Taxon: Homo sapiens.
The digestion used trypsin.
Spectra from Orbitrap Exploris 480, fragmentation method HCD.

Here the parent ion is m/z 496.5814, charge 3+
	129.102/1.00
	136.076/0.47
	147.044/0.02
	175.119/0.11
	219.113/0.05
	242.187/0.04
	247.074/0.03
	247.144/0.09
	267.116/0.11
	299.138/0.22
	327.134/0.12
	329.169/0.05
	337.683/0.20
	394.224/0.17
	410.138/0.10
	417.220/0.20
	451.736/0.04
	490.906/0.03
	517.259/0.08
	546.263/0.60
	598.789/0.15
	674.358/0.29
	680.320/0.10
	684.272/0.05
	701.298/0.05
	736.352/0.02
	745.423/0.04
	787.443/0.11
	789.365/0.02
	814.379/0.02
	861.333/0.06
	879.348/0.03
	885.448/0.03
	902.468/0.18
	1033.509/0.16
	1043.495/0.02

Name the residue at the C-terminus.
Arginine (R).

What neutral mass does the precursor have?
Neutral mass: 1486.722 Da; formula: (m/z − 1.00728) × 3.

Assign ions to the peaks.
m/z 175.119: y_1 +R
m/z 417.220: y_3 +NQ
m/z 546.263: y_4 +E
m/z 674.358: y_5 +K
m/z 337.683: y_5(2+)
m/z 787.443: y_6 +L
m/z 394.224: y_6(2+)
m/z 902.468: y_7 +D
m/z 451.736: y_7(2+)
m/z 1033.509: y_8 +M
m/z 517.259: y_8(2+)
m/z 598.789: y_9(2+) +Y
m/z 680.320: y_10(2+) +Y
m/z 701.298: b_5
m/z 814.379: b_6 +L
m/z 329.169: y_5-NH3(2+)
m/z 885.448: y_7-NH3
m/z 219.113: b_3-H2O(2+)
m/z 684.272: b_5-NH3
m/z 490.906: p-NH3(3+)
m/z 242.187: internal LK
m/z 247.074: internal MD
m/z 299.138: internal YY-CO
m/z 327.134: internal YY
m/z 410.138: internal YMD
m/z 136.076: Imm-Y

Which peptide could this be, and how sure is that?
{"KYYMDLKENQR": "99%"}